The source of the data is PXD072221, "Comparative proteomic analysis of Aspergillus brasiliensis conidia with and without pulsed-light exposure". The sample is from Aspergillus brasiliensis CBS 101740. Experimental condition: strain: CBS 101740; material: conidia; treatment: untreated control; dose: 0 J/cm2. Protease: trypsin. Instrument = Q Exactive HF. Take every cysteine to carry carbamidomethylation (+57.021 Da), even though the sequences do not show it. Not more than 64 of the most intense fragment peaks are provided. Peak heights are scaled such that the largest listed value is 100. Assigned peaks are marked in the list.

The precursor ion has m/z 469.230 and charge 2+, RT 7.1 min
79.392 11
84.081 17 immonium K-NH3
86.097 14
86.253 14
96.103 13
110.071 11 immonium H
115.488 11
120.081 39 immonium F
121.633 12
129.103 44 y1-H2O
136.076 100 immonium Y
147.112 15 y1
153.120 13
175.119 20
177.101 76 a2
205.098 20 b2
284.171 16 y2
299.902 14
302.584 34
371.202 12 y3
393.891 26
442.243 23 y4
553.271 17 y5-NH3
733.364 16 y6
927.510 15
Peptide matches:
1. GFYQASHK: confident, 99%
Modifications: none; Monoisotopic mass: 936.4454 Da; Intensity explained: 67%; Bond coverage: 5 of 7; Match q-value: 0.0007; From protein: PCI domain-containing protein (ASPBRDRAFT_112510, A0A1L9V346); Species: Aspergillus brasiliensis; Residues the ladder does not order: G1-F2, Y3-Q4